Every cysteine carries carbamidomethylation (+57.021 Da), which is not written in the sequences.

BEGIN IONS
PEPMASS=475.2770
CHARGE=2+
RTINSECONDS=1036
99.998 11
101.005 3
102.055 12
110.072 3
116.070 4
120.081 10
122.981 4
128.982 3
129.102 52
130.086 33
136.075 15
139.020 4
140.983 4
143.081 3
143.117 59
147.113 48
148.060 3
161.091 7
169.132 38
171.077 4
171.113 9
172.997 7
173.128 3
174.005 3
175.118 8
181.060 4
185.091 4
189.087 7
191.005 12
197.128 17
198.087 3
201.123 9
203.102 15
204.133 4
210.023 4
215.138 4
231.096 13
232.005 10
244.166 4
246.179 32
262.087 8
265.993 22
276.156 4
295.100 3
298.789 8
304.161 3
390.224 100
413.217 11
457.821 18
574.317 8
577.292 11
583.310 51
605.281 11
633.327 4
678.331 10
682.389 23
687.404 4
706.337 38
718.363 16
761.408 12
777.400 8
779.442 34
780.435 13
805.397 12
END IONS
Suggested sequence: GIPVGIHEK, probability 0.99
Theoretical neutral mass: 948.5393 Da
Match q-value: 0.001
Protein match: DNA gyrase subunit B (gyrB, P05652)
Location: 79-87
Protein's organism: Bacillus subtilis
Neutral mass: 948.539 Da
Order taken from the database: G1-I2, V4-I6
Explained peaks: 147.113 [y1] | 276.156 [y2] | 413.217 [y3] | 682.389 [y6] | 779.442 [y7] | 390.224 [y7^2] | 171.113 [b2] | 129.102 [y1-H2O] | 130.086 [y1-NH3] | 143.117 [a2] | 169.132 [internal-PV-CO] | 197.128 [internal-PV] | 102.055 [Imm-E] | 110.072 [Imm-H]

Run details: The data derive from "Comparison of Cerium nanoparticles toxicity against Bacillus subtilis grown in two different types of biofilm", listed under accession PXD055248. The sample was taken from Bacillus subtilis. Sample details: strain: NCIB3610. The peptides come from proteins digested with trypsin. Instrument of acquisition: Q Exactive.